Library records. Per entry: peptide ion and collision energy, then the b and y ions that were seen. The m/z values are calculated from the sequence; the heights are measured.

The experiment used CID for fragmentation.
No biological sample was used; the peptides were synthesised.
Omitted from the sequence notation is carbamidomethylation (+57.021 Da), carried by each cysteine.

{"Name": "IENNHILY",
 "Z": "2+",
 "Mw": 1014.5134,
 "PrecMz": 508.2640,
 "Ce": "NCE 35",
 "data": [[902.437,60,"y7"],[834.447,1000,"b7"],[773.394,410,"y6"],[721.363,400,"b6"],[659.351,30,"y5"],[608.279,80,"b5"],[545.308,330,"y4"],[471.220,110,"b4"],[451.722,150,"y7^2"],[417.727,320,"b7^2"],[408.249,480,"y3"],[387.201,20,"y6^2"],[361.185,130,"b6^2"],[357.177,40,"b3"],[330.179,20,"y5^2"],[304.643,10,"b5^2"],[295.165,180,"y2"],[243.134,220,"b2"],[182.081,420,"y1"]]}

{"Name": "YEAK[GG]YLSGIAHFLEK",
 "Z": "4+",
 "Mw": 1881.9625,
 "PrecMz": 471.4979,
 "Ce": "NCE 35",
 "data": [[882.436,10,"b6"],[769.352,40,"b5"],[744.404,30,"y6"],[674.338,10,"b11^2"],[673.367,10,"y5"],[639.348,50,"y11^2"],[606.288,30,"b4"],[573.974,10,"y14^3"],[557.816,140,"y10^2"],[536.308,20,"y4"],[530.959,280,"y13^3"],[507.280,30,"y12^3"],[501.274,1000,"y9^2"],[485.237,30,"b7^2"],[457.758,210,"y8^2"],[441.721,270,"b6^2"],[429.248,40,"y7^2"],[426.568,30,"y11^3"],[385.179,70,"b5^2"],[372.706,50,"y6^2"],[364.150,30,"b3"],[334.519,60,"y9^3"],[303.648,40,"b4^2"],[293.113,90,"b2"],[248.806,10,"y6^3"]]}

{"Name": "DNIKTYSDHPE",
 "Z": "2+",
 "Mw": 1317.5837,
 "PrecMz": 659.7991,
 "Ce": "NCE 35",
 "data": [[1089.521,40,"y9"],[1074.485,820,"b9"],[976.437,460,"y8"],[937.426,150,"b8"],[848.342,1000,"y7"],[822.399,20,"b7"],[747.294,370,"y6"],[735.367,50,"b6"],[602.286,480,"y10^2"],[586.273,220,"b10^2"],[584.231,190,"y5"],[572.304,210,"b5"],[545.264,150,"y9^2"],[537.746,180,"b9^2"],[497.199,50,"y4"],[488.722,230,"y8^2"],[471.256,80,"b4"],[469.217,10,"b8^2"],[382.172,120,"y3"],[374.151,40,"y6^2"],[343.161,190,"b3"],[245.113,750,"y2"],[230.077,380,"b2"]]}

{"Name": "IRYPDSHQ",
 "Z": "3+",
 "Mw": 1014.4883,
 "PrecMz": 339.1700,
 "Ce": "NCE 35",
 "data": [[583.247,40,"y5"],[486.194,360,"y4"],[451.709,1000,"y7^2"],[435.217,370,"b7^2"],[433.256,540,"b3"],[373.659,270,"y6^2"],[371.167,530,"y3"],[366.687,10,"b6^2"],[323.171,870,"b5^2"],[292.127,420,"y5^2"],[284.135,50,"y2"],[270.192,230,"b2"],[265.658,90,"b4^2"],[217.132,100,"b3^2"],[186.087,10,"y3^2"],[147.076,120,"y1"],[135.600,80,"b2^2"]]}

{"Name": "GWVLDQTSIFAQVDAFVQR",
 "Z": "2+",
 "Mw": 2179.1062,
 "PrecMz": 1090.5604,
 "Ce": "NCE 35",
 "data": [[1877.943,40,"b17"],[1837.944,10,"y16"],[1778.875,60,"b16"],[1724.860,80,"y15"],[1631.806,80,"b15"],[1609.833,80,"y14"],[1560.769,60,"b14"],[1481.775,150,"y13"],[1445.742,130,"b13"],[1380.727,260,"y12"],[1346.674,80,"b12"],[1293.695,180,"y11"],[1218.615,110,"b11"],[1180.611,1000,"y10"],[1147.578,90,"b10"],[1033.542,460,"y9"],[1000.510,180,"b9"],[969.010,10,"y17^2"],[962.505,360,"y8"],[919.476,40,"y16^2"],[887.426,60,"b8"],[834.447,280,"y7"],[800.394,100,"b7"],[735.378,430,"y6"],[699.346,40,"b6"],[620.352,180,"y5"],[571.287,30,"b5"],[549.314,160,"y4"],[456.261,20,"b4"],[402.246,120,"y3"],[343.176,40,"b3"]]}

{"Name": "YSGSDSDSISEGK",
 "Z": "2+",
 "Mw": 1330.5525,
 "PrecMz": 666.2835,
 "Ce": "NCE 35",
 "data": [[1185.454,20,"b12"],[1168.496,200,"y12"],[1128.433,110,"b11"],[1081.464,1000,"y11"],[1024.443,210,"y10"],[999.390,20,"b10"],[937.411,370,"y9"],[912.358,100,"b9"],[822.384,410,"y8"],[799.274,20,"b8"],[735.352,220,"y7"],[712.242,90,"b7"],[620.325,230,"y6"],[597.215,70,"b6"],[584.752,190,"y12^2"],[541.236,70,"y11^2"],[533.293,90,"y5"],[512.725,10,"y10^2"],[510.183,170,"b5"],[469.209,20,"y9^2"],[420.209,400,"y4"],[395.156,60,"b4"],[333.177,50,"y3"],[308.124,20,"b3"],[251.103,130,"b2"],[204.134,30,"y2"]]}